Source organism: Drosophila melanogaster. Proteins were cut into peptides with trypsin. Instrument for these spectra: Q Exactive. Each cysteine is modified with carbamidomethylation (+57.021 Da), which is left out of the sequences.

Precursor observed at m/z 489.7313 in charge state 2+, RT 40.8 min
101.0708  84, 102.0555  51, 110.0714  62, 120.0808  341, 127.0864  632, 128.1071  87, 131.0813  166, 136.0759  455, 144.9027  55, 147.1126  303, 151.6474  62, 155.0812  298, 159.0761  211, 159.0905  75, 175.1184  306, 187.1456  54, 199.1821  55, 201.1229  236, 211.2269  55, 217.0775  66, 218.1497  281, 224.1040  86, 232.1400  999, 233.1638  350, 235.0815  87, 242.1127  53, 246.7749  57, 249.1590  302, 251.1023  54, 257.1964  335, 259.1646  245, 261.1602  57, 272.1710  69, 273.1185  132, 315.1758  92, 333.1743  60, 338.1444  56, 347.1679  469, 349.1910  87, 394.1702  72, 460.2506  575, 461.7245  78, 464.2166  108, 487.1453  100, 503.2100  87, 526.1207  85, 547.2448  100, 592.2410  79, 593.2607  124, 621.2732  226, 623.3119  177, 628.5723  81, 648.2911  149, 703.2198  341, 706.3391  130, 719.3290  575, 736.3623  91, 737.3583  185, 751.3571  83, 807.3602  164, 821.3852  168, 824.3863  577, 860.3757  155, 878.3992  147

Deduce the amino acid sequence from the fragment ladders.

Precursor (2+) at m/z 489.7313: neutral mass 977.448 Da.

Here is the y series, read from the C-terminus and starting from water plus a proton (19.018):
y1 147.1126: +128.0948 = K
y2 218.1497: +71.0371 = A
y3 349.1910: +131.0413 = M
y4 464.2166: +115.0256 = D
y5 593.2607: +129.0441 = E
y6 706.3391: +113.0784 = L/I
Interval from the last y ion to the full peptide (MH+): 272.12 = a gap, not read here

b-ion ladder, read starting at the N-terminus, from a single proton (1.007):
b2 159.0761: +158.0688 = a gap, perhaps A + S, or G + T
b3 273.1185: +114.0424 = N

Result: [gap 158.0688]NLEDMAK, incomplete where a mass is shown. Any L could be I.

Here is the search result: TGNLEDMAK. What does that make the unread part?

TG weighs 158.069, for the gap of 158.0688.
Peptide mass: 977.449 Da (calculated).

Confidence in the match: confident
Identified fragments: 102.06 = immonium E; 131.08 = a2; 147.11 = y1; 159.08 = b2; 201.12 = y2-NH3; 218.15 = y2; 273.12 = b3; 349.19 = y3; 464.22 = y4; 593.26 = y5; 706.34 = y6; 860.38 = y8-NH3